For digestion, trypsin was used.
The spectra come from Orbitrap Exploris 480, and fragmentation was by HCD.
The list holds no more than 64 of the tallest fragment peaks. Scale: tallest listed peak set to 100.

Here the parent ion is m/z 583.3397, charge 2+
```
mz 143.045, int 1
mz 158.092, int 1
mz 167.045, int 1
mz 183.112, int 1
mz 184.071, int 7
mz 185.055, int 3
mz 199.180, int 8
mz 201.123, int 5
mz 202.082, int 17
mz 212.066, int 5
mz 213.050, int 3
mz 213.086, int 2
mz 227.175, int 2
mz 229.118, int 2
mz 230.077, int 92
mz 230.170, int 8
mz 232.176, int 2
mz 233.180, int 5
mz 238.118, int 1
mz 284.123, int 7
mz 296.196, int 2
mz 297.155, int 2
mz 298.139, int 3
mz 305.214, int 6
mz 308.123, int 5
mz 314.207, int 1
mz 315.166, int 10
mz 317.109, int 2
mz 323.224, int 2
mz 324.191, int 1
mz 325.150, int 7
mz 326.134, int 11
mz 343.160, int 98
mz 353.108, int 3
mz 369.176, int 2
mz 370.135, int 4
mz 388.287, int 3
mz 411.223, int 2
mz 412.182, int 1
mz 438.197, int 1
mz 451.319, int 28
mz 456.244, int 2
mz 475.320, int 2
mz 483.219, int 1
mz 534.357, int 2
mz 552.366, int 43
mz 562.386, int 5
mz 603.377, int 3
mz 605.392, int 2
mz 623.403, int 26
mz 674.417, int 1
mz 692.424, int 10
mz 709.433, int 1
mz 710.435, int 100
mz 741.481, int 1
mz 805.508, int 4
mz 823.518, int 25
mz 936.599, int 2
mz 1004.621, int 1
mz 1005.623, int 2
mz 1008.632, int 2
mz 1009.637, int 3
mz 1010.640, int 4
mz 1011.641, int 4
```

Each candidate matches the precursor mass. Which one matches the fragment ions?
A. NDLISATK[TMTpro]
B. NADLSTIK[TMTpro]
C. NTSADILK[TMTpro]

The peptide is NDLISATK[TMTpro] (A). Ion types: b and y; matched: 9 for A, 1 for B and 1 for C.

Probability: 99%
Assignments: {"183.112": "IS-H2O internal", "199.180": "LI-CO internal", "201.123": "IS internal", "202.082": "a(2)", "212.066": "b(2)-H2O", "213.050": "b(2)-NH3", "227.175": "LI internal", "229.118": "DL internal", "230.077": "b(2)", "296.196": "LIS-H2O internal", "305.214": "intact tag", "314.207": "LIS internal", "315.166": "a(3)", "325.150": "b(3)-H2O", "326.134": "b(3)-NH3", "343.160": "b(3)", "451.319": "y(1)", "456.244": "b(4)", "534.357": "y(2)-H2O", "552.366": "y(2)", "605.392": "y(3)-H2O", "623.403": "y(3)", "692.424": "y(4)-H2O", "710.435": "y(4)", "805.508": "y(5)-H2O", "823.518": "y(5)", "936.599": "y(6)"}